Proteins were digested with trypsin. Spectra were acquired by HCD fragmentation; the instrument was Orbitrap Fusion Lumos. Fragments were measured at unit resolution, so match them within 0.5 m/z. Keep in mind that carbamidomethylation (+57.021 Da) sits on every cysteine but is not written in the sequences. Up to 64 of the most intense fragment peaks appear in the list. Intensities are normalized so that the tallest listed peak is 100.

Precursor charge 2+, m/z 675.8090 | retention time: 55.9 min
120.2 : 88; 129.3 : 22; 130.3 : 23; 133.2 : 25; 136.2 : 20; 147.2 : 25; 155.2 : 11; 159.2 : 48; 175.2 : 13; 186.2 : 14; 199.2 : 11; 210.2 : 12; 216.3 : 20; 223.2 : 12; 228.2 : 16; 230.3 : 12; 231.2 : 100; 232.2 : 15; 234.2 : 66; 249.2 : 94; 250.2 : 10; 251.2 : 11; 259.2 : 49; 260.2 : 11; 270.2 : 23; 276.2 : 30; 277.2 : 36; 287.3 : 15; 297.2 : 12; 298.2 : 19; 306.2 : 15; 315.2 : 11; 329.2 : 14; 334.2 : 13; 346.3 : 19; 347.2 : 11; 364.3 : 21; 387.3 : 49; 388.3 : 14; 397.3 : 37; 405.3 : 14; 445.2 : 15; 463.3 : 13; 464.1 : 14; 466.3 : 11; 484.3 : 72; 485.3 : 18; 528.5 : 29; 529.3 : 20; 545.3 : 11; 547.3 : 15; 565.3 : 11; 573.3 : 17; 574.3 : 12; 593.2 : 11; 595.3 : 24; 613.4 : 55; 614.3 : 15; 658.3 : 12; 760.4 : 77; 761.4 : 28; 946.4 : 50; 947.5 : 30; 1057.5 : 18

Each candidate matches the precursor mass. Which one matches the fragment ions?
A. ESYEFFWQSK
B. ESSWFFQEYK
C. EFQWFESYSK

The answer is EFQWFESYSK, option C. The counts of b and y ions that match are 2 for A, 1 for B and 9 for C.

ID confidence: 0.99
Assigned peaks: 147.2: y1; 234.2: y2; 397.3: y3; 484.3: y4; 613.4: y5; 760.4: y6; 946.4: y7; 277.2: b2; 405.3: b3; 216.3: y2-H2O; 466.3: y4-H2O; 595.3: y5-H2O; 259.2: b2-H2O; 387.3: b3-H2O; 573.3: b4-H2O; 249.2: a2; 120.2: imm(F); 136.2: imm(Y); 159.2: imm(W); 485.3: y4 M+1; 614.3: y5 M+1; 761.4: y6 M+1; 947.5: y7 M+1